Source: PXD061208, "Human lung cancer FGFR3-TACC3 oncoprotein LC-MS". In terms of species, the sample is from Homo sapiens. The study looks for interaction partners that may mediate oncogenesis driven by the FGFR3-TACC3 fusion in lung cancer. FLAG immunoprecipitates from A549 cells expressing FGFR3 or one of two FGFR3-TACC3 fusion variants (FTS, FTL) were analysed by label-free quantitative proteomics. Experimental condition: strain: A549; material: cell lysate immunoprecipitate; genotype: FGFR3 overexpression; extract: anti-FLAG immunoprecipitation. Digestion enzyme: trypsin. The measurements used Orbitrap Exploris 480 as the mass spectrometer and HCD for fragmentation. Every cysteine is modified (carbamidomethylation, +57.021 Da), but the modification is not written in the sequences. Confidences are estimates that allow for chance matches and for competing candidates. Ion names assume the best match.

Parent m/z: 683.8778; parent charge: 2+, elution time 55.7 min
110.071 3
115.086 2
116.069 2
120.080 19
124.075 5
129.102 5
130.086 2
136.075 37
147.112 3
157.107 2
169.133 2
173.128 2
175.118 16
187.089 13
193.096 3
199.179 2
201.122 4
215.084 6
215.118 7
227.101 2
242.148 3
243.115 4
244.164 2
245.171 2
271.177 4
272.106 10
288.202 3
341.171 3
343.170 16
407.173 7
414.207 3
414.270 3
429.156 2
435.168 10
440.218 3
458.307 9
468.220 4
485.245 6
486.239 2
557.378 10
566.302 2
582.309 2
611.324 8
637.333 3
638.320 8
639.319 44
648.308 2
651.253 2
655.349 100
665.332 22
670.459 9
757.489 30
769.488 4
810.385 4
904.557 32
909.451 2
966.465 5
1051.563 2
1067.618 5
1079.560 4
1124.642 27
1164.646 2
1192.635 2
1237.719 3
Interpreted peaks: nothing assigned
Assignment: none found
Precursor neutral mass: 1365.741 Da